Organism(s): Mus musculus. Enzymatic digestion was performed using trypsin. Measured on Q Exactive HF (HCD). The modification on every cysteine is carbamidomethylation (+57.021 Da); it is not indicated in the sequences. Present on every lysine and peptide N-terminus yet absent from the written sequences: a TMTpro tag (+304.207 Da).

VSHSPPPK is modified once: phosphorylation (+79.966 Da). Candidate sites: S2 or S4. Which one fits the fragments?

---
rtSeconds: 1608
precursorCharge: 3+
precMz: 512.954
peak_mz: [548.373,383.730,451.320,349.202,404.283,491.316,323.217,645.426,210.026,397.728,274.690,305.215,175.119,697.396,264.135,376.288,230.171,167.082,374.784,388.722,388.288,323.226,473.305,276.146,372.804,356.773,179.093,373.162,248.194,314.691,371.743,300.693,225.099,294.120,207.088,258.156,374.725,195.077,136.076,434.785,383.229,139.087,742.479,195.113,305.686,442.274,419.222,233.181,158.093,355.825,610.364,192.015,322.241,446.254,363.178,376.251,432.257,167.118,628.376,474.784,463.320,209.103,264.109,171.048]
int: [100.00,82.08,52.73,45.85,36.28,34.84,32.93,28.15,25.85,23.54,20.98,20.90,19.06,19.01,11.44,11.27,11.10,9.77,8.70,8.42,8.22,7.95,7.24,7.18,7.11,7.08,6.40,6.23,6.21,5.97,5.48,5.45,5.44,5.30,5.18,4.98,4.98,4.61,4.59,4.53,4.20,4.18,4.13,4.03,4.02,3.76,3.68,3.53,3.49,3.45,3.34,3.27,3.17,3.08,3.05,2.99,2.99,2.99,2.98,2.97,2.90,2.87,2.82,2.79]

Judged by b3++ at 314.691, b2 at 491.316 and b3 at 628.376, the fit is to S4 and not to S2. VSHS[Phospho]PPPK, with S4 as the site.

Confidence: 99%
Marked peaks: 451.320 y1, 548.373 y2, 274.690 y2++, 645.426 y3, 323.217 y3++, 742.479 y4, 371.743 y4++, 404.283 b1, 491.316 b2, 628.376 b3, 314.691 b3++, 474.784 y6-H3PO4++, 473.305 b2-H2O, 610.364 b3-H2O, 305.686 b3-H2O++, 697.396 b4-H3PO4, 349.202 b4-H3PO4++, 397.728 b5-H3PO4++, 446.254 b6-H3PO4++, 376.288 a1, 463.320 a2, 167.118 int PP-CO, 195.113 int PP, 207.088 int SH-H2O, 225.099 int SH, 305.215 whole tag